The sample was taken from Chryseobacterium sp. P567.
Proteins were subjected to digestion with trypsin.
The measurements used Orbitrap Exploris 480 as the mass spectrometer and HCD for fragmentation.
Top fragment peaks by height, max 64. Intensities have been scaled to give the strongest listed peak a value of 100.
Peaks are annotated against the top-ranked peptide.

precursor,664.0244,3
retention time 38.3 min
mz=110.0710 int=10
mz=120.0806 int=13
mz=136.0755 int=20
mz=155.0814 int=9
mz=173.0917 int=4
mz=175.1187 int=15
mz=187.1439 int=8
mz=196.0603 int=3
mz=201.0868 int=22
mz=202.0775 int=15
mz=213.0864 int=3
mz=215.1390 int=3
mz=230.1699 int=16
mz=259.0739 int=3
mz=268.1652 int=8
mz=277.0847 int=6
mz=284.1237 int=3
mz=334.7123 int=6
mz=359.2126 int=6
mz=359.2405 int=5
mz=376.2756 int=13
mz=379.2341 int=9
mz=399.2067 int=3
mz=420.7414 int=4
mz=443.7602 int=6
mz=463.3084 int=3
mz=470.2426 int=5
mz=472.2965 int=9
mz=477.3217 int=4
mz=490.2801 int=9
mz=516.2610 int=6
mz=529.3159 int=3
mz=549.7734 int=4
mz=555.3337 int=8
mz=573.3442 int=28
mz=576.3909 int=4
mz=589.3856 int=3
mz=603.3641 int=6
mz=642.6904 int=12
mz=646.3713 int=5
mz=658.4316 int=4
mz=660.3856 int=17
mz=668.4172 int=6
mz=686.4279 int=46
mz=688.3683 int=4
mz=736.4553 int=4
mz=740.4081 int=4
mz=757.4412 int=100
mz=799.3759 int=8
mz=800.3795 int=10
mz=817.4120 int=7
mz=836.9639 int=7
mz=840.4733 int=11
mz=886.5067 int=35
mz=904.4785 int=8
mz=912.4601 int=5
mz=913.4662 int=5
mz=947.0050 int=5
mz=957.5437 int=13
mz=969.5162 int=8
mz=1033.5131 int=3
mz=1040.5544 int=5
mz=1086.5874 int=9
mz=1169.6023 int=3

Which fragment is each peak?
y1 +R (175.1187); y3 +AI (359.2405); y4 +M (490.2801); y5 +L (603.3641); y6 +G (660.3856); y7 +P (757.4412); y8 +M[Oxidation] (904.4785); y9 +E (1033.5131); b1 +[TMT6plex]-E (359.2126); b2 +I (472.2965); b3 +T (573.3442); b4 +L (686.4279); b6 +AE (886.5067); b7 +A (957.5437); b8 +E (1086.5874); y7-17 (740.4081); y8-64 (840.4733); y9-64 (969.5162); y10-64 (1040.5544); y11-64 (1169.6023); b3-18 (555.3337); b4-18 (668.4172); a4 (658.4316); precursor-64^3+ (642.6904); int(PG) (155.0814); int(AE-28) (173.0917); int(IT-28) (187.1439); int(AE) (201.0868); int(IT) (215.1390); int(EM[Oxidation]-18) (259.0739); int(PGL) (268.1652); int(EM[Oxidation]) (277.0847); int(PGLM) (399.2067); int(PGLMA) (470.2426); tag ion (230.1699)

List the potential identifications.
1) [TMT6plex]-EITLAEAEM[Oxidation]PGLMAIR	confident, 99%